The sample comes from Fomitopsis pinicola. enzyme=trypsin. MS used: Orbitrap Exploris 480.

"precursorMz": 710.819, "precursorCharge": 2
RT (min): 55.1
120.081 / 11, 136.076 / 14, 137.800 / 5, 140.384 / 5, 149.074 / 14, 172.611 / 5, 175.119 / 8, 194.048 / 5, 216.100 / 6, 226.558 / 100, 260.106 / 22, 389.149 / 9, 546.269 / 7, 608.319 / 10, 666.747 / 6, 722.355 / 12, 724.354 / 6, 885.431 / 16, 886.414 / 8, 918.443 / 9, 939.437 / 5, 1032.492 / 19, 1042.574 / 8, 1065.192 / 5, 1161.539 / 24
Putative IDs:
1) MQEFYNASFGAR (confidence 0.99)
Elemental formula: C63H89N17O19S | Calculated monoisotopic mass: 1419.6241 Da | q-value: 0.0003 | From protein: Piwi domain-containing protein (FOMPIDRAFT_1026619, S8DHV9) | Observed mass: 1419.623 Da | Residues whose order the peaks leave open: M1-Q2, A7-A11
Matched peaks:
120.081 / 11 (Imm-F), 136.076 / 14 (Imm-Y), 137.800 / 5 (unknown), 140.384 / 5 (unknown), 149.074 / 14 (unknown), 172.611 / 5 (unknown), 175.119 / 8 (y1), 194.048 / 5 (unknown), 216.100 / 6 (unknown), 226.558 / 100 (unknown), 260.106 / 22 (b2), 389.149 / 9 (b3), 546.269 / 7 (unknown), 608.319 / 10 (y6), 666.747 / 6 (unknown), 722.355 / 12 (y7), 724.354 / 6 (unknown), 885.431 / 16 (y8), 886.414 / 8 (unknown), 918.443 / 9 (unknown), 939.437 / 5 (unknown), 1032.492 / 19 (y9), 1042.574 / 8 (unknown), 1065.192 / 5 (unknown), 1161.539 / 24 (y10)